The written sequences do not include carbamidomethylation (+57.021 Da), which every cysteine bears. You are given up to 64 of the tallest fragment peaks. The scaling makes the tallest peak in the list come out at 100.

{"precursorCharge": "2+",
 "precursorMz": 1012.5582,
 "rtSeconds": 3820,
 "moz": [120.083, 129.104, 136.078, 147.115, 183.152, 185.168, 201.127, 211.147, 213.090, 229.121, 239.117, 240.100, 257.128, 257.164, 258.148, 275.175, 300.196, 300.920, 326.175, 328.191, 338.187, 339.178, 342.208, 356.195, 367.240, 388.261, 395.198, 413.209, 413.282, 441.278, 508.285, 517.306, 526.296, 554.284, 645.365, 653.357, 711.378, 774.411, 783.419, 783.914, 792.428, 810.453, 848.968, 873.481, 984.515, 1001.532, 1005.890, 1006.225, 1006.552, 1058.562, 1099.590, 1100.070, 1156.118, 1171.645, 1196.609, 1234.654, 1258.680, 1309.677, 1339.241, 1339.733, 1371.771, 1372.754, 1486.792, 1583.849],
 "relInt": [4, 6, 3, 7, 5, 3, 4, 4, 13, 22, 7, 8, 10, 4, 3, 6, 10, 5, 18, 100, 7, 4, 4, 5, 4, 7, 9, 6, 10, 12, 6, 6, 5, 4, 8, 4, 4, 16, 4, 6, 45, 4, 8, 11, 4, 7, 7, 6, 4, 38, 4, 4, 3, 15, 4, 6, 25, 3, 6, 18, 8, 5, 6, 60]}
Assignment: LDVLPDLSIGQVEQELQK [low]; alternatively LDVLPDLSLGQVEQELQK [low]
The sequence fits with Ile and with Leu.
Explained peaks, taking the likeliest candidate: y(1) at 147.115; y(2) at 275.175; y(3) at 388.261; y(4) at 517.306; y(5) at 645.365; y(6) at 774.411; y(7) at 873.481; y(8) at 1001.532; y(9) at 1058.562; y(10) at 1171.645; y(11) at 1258.680; y(12) at 1371.771; y(13) at 1486.792; y(14) at 1583.849; y(14)++ at 792.428; y(15)++ at 848.968; b(2) at 229.121; b(3) at 328.191; b(4) at 441.278; b(6) at 653.357; y(1)-H2O at 129.104; y(2)-H2O at 257.164; y(2)-NH3 at 258.148; y(8)-NH3 at 984.515; y(14)-H2O++ at 783.419; y(14)-NH3++ at 783.914; a(2) at 201.127; a(3) at 300.196; a(4) at 413.282; internal LP-CO at 183.152; internal LP at 211.147; internal PD at 213.090; internal LPD at 326.175; internal PDLS at 413.209; internal PDLSI at 526.296

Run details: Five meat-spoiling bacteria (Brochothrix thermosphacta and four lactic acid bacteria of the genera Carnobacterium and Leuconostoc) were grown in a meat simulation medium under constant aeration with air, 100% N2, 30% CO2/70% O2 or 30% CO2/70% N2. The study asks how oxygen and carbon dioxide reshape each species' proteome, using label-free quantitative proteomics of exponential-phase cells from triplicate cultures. Experimental condition: material: bacterial cells; medium: meat simulation medium; time: exponential growth phase. The proteins were cleaved with trypsin. Instrument used: Q Exactive HF-X. Fragmentation used: HCD.